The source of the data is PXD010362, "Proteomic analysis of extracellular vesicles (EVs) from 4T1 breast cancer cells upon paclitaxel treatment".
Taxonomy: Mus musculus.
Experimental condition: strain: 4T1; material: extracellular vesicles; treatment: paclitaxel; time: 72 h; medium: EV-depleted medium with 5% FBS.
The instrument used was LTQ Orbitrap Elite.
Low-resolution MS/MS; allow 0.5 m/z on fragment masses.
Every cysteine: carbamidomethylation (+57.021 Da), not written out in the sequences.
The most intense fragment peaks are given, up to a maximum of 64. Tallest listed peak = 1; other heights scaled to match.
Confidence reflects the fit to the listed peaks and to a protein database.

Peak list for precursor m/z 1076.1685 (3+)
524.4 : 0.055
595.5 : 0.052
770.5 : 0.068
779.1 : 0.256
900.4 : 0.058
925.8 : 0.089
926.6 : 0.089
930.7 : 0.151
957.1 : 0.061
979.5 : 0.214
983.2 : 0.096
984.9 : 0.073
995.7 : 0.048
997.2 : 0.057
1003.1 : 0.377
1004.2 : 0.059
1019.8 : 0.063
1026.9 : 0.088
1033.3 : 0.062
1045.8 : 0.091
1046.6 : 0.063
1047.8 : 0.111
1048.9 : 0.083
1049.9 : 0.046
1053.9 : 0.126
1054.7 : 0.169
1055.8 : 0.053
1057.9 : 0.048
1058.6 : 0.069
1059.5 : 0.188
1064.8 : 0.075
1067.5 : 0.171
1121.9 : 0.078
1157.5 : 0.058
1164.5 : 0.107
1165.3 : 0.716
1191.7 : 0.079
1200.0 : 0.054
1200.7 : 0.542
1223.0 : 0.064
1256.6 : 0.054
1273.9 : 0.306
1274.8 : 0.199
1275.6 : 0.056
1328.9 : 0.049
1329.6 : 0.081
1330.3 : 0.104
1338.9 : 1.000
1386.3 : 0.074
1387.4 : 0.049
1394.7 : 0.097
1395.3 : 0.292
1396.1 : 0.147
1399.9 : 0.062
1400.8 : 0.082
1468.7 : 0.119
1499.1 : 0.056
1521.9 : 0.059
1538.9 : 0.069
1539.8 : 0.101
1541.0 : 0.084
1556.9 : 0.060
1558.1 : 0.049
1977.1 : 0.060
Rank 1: unknown
Precursor neutral mass: 3225.484 Da